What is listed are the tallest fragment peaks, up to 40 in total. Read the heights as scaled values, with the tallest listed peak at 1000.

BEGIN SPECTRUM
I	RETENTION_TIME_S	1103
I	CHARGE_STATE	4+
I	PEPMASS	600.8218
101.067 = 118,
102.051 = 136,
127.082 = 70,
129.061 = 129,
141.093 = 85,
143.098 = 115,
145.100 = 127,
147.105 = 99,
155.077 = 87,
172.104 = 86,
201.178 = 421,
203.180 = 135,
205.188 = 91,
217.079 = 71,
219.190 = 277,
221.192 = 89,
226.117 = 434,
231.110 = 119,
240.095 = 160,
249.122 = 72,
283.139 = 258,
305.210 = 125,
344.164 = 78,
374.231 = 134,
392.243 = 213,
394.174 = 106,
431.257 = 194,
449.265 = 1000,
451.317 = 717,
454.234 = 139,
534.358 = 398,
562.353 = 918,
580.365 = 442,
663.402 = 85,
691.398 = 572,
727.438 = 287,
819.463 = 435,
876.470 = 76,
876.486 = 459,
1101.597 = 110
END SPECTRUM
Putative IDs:
1. [+304.2054]-SGIEQGPQIDSEQFEK[+304.2054] (confidence 99%)
Modifications: an iTRAQ 8-plex tag on the N-terminus and an iTRAQ 8-plex tag on K16 | Share of listed intensity explained: 60% | Bond coverage: 10 of 15
Matched peaks: int(QGP) at 283.139 | b1 at 392.243 | b2-H2O at 431.257 | b2 at 449.265 | y1 at 451.317 | int(PQID) at 454.234 | a3 at 534.358 | b3 at 562.353 | y2 at 580.365 | a4 at 663.402 | b4 at 691.398 | y3 at 727.438 | b5 at 819.463 | b6 at 876.470 | b8 at 1101.597

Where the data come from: In terms of species, the sample is from Arachis hypogaea. Sample details: run type: fraction series; material: shell; extract: high-pH reversed-phase peptide fraction; itraq channels: mixed treatment conditions. Proteins were cut into peptides with trypsin. Run on TripleTOF 5600.